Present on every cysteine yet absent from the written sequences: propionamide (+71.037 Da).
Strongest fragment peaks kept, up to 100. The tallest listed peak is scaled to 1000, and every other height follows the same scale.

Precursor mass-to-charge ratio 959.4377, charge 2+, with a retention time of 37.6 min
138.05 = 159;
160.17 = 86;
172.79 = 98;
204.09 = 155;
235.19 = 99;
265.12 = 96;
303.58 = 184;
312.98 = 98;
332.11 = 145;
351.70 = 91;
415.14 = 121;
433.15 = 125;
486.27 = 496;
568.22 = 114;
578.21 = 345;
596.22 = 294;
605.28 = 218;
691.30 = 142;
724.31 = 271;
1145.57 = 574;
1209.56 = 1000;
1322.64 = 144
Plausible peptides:
1. TDDTYIPLNHM[+15.9949]DPNQK | good, 90%
Mods: oxidation on M11; Elemental formula: C81H124N22O30S; Error: +1.8 ppm; Matched intensity: 81%; Cleavages seen: 5 of 15; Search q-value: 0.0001; Protein: 2-oxoadipate dehydrogenase complex component E1 (DHTKD1, A0A3Q1M6S6); Taxon: Bos taurus
Fragment matches:
y4+: 486.27
y10+: 1209.56
y10++: 605.28
y11+: 1322.64
b3+: 332.11
b4+: 433.15
b5+: 596.22
y10-CH4SO+: 1145.57
b4-H2O+: 415.14
b5-H2O+: 578.21
b6-H2O+: 691.30
a5+: 568.22
int TY: 265.12
int PLNHM[+15.9949]D: 724.31

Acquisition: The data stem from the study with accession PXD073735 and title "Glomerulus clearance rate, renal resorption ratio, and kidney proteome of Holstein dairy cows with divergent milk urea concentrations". Taxonomy: Bos taurus. Conditions of this sample: strain: German Holstein; material: kidney cortex and medulla; medium: total mixed ration, 15% crude protein. Proteins were digested with trypsin. The instrument in this experiment was Q Exactive HF.